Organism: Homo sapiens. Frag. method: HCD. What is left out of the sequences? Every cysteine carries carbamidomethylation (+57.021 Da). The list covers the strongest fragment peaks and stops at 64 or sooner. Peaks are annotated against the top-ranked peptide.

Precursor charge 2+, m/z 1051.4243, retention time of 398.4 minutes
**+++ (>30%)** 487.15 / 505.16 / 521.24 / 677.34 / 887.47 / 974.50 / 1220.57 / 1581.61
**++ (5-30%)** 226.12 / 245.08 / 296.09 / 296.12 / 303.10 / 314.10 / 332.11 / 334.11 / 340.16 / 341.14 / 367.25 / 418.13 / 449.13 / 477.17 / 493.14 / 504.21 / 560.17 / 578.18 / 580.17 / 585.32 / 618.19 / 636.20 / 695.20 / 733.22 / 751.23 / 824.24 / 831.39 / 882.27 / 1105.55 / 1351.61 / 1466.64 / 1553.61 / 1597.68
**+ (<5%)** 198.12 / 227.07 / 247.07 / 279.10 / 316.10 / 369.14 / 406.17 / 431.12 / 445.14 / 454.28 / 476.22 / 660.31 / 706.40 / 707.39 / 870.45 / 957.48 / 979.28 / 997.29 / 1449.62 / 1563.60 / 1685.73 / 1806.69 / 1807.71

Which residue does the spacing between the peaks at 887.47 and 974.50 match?
A gap of 87.03 fits serine (S), residue mass 87.03.

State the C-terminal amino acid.
It is tyrosine (Y).

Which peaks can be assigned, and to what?
296.12	y2
521.24	y4
677.34	y5
887.47	y7
974.50	y8
1105.55	y9
1220.57	y10
1351.61	y11
1466.64	y12
1597.68	y13
303.10	b2
418.13	b3
505.16	b4
636.20	b5
751.23	b6
882.27	b7
997.29	b8
1581.61	b13
279.10	y2-NH3
406.17	y3-H2O
504.21	y4-NH3
660.31	y5-NH3
870.45	y7-NH3
957.48	y8-NH3
1449.62	y12-NH3
487.15	b4-H2O
618.19	b5-H2O
733.22	b6-H2O
979.28	b8-H2O
1563.60	b13-H2O
477.17	a4
1553.61	a13
198.12	int(PQ-CO)
226.12	int(PQ)
227.07	int(ED-H2O)
245.08	int(ED)
247.07	int(MD)
314.10	int(EDS-H2O)
316.10	int(DSM-H2O)
332.11	int(EDS)
334.11	int(DSM)
340.16	int(PQN)
367.25	int(PLR)
449.13	int(DSMD)
454.28	int(SPLR)
493.14	int(MDMD)

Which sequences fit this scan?
[Acetyl]-MEDSMDMDMSPLRPQNY
P(correct): 99%